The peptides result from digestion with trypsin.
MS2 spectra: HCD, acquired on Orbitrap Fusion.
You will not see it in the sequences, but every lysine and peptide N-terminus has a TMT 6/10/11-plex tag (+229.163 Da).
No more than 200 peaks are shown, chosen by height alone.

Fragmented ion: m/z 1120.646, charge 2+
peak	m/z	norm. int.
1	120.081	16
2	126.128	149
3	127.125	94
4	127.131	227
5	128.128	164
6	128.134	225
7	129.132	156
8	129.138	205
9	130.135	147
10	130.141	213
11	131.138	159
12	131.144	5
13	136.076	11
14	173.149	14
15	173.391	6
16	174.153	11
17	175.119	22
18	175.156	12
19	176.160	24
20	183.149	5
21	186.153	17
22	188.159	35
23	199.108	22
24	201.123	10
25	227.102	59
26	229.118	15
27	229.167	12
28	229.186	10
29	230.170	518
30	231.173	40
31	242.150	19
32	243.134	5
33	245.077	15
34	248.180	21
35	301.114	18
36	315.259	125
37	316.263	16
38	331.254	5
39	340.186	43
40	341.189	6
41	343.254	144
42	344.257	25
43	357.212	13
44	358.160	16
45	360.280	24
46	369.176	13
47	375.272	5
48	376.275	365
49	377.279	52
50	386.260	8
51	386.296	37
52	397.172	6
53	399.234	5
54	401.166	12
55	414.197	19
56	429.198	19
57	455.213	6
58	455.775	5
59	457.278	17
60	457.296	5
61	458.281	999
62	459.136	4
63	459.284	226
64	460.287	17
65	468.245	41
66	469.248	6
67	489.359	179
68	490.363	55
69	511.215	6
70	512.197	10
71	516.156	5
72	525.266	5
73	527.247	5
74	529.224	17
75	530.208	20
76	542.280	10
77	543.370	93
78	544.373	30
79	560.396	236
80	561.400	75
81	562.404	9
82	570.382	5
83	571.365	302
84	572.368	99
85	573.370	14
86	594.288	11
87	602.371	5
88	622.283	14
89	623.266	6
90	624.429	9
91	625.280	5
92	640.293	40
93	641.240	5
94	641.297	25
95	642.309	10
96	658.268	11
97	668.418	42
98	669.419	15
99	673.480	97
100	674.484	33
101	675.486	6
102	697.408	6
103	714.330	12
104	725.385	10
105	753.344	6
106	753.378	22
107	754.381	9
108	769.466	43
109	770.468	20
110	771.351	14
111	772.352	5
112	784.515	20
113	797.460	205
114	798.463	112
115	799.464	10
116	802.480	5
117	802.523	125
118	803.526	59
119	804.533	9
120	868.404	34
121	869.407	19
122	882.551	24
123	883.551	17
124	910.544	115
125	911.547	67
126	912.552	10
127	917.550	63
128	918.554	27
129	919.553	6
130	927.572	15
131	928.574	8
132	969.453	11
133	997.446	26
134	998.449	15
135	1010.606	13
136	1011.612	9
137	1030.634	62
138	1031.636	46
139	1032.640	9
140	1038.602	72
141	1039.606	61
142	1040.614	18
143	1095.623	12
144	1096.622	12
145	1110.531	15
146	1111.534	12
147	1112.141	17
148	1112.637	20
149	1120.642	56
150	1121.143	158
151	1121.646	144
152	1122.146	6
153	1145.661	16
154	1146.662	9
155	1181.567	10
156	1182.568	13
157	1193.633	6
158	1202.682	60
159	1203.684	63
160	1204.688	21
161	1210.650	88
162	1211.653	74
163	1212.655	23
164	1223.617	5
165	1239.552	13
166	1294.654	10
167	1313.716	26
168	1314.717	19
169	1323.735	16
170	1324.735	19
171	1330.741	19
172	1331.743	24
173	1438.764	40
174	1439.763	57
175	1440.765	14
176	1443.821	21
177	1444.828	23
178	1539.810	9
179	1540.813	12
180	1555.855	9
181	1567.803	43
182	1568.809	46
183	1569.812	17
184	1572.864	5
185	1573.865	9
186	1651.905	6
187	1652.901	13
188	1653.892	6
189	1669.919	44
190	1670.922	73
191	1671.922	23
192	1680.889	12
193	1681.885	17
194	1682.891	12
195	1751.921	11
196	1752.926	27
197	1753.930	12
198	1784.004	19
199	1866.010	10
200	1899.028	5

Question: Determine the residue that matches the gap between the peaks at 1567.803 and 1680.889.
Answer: Spacing 113.086 -> leucine or isoleucine (L/I), residue mass 113.084.

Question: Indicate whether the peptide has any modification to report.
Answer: None.

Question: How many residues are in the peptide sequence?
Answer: The peptide has 16 residues.

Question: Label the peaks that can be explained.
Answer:
376.275: y1 +K
489.359: y2 +I
560.396: y3 +A
673.480: y4 +I
802.523: y5 +E
917.550: y6 +D
1030.634: y7 +I
1145.661: y8 +D
1202.682: y9 +G
1330.741: y10 +Q
1443.821: y11 +L
1572.864: y12 +E
1669.919: y13 +P
343.254: b1 +I
458.281: b2 +D
571.365: b3 +L
668.418: b4 +P
797.460: b5 +E
910.544: b6 +L
1038.602: b7 +Q
1095.623: b8 +G
1210.650: b9 +D
1323.735: b10 +I
1438.764: b11 +D
1567.803: b12 +E
1680.889: b13 +I
1751.921: b14 +A
784.515: y5-H2O
1313.716: y10-NH3
1651.905: y13-H2O
1652.901: y13-NH3
1193.633: b9-NH3
315.259: a1
543.370: a3
769.466: a5
882.551: a6
1010.606: a7
1539.810: a12
1120.642: precursor^2
199.108: int. PE-CO
201.123: int. DL-CO
227.102: int. PE
229.118: int. DL
242.150: int. LQ
243.134: int. EL
245.077: int. DE
301.114: int. QGD
340.186: int. LPE
358.160: int. IDE
401.166: int. GDID
414.197: int. LQGD
429.198: int. DEIA
455.213: int. DLPE
468.245: int. PELQ
525.266: int. PELQG
640.293: int. PELQGD
230.170: intact tag
126.128: reporter
127.125: reporter
127.131: reporter
128.128: reporter
128.134: reporter
129.132: reporter
129.138: reporter
130.135: reporter
130.141: reporter
131.138: reporter
131.144: reporter
231.173: intact tag M+1
316.263: a1 M+1
341.189: int. LPE M+1
344.257: b1 M+1
377.279: y1 M+1
459.284: b2 M+1
460.287: b2 M+2
469.248: int. PELQ M+1
490.363: y2 M+1
544.373: a3 M+1
561.400: y3 M+1
562.404: y3 M+2
572.368: b3 M+1
573.370: b3 M+2
641.297: int. PELQGD M+1
669.419: b4 M+1
674.484: y4 M+1
675.486: y4 M+2
770.468: a5 M+1
798.463: b5 M+1
799.464: b5 M+2
803.526: y5 M+1
804.533: y5 M+2
883.551: a6 M+1
911.547: b6 M+1
912.552: b6 M+2
918.554: y6 M+1
919.553: y6 M+2
1011.612: a7 M+1
1031.636: y7 M+1
1032.640: y7 M+2
1039.606: b7 M+1
1040.614: b7 M+2
1096.622: b8 M+1
1146.662: y8 M+1
1203.684: y9 M+1
1204.688: y9 M+2
1211.653: b9 M+1
1212.655: b9 M+2
1314.717: y10-NH3 M+1
1324.735: b10 M+1
1331.743: y10 M+1
1439.763: b11 M+1
1440.765: b11 M+2
1444.828: y11 M+1
1540.813: a12 M+1
1568.809: b12 M+1
1569.812: b12 M+2
1653.892: y13-NH3 M+1
1670.922: y13 M+1
1671.922: y13 M+2
1681.885: b13 M+1
1682.891: b13 M+2

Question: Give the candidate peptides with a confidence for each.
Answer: IDLPELQGDIDEIAIK - near certain, 99%

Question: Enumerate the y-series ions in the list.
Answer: y1, y2, y3, y4, y5, y6, y7, y8, y9, y10, y11, y12 and y13.

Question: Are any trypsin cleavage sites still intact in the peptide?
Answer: None were missed.

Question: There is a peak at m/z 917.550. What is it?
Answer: The ion y6 gives the peak at m/z 917.550; it corresponds to the last 6 residues (DEIAIK), charge 1+.

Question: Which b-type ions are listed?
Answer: b1, b2, b3, b4, b5, b6, b7, b8, b9, b10, b11, b12, b13 and b14.